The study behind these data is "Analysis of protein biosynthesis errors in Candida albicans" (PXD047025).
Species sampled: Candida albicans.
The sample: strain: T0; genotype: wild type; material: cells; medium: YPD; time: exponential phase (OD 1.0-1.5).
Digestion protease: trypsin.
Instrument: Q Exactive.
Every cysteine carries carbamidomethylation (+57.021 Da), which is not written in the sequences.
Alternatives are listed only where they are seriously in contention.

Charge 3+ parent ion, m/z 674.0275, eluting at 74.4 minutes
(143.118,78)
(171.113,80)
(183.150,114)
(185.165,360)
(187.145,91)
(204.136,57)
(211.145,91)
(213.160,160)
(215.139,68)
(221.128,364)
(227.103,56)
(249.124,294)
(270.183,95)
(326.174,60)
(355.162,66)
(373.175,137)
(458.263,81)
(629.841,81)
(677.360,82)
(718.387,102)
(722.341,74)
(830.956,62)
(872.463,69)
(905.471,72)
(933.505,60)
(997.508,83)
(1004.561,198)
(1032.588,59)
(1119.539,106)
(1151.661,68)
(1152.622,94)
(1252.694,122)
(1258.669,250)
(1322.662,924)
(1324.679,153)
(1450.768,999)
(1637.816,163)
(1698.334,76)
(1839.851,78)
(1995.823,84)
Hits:
#1 IVGLSDLPEVFKLM(ox)EEGK, probability 90%
Monoisotopic mass: 2019.0598 Da
Precursor error: +0.4 ppm
Cleavages seen: 8 of 17
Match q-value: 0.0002
Measured neutral mass: 2019.061 Da
Marked peaks: a2 = 185.165; y2 = 204.136; b2 = 213.160; b3 = 270.183; DLP internal = 326.174; GLSD internal = 373.175; y12 2+ = 718.387; y6 = 722.341; y8-CH4SO = 933.505; y8 = 997.508; b11-H2O = 1152.622; y11-CH4SO = 1258.669; y11 = 1322.662; y14 = 1637.816